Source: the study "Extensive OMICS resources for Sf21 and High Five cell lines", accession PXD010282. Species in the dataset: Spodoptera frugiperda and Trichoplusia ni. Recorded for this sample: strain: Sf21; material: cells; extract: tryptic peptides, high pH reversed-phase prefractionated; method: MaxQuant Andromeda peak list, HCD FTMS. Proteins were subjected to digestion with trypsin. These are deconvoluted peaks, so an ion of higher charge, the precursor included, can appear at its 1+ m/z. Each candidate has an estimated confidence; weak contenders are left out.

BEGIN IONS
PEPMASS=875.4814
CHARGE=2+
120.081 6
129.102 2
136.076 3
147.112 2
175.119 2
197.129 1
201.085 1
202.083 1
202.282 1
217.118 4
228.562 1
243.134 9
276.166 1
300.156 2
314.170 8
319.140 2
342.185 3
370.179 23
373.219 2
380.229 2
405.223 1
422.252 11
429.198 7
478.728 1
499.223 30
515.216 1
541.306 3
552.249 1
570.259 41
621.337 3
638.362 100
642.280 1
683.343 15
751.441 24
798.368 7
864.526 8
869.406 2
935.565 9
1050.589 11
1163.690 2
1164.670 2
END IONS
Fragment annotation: internal EA (201.085) | y2 (217.118) | internal IE (243.134) | internal ALD (300.156) | internal IEA (314.170) | y3 (373.219) | internal PPAR (422.252) | internal EALD (429.198) | y5 (541.306) | y6-NH3 (621.337) | y6 (638.362) | y7 (751.441) | y8 (864.526) | y9 (935.565) | y10 (1050.589) | y11 (1163.690)
Top candidate: C[Carbamidomethyl]LIEALDAILPPARPT
Chance of being right: 99%
Mods: carbamidomethylation on C1; Molecular formula: C78H132N20O23S; Calculated mass: 1748.9495 Da; Mass error: -0.7 ppm; Bonds covered: 9 of 15; Specificity: one end was not made by the enzyme; Residues the ladder does not order: C1-A5, P12-A13, P15-T16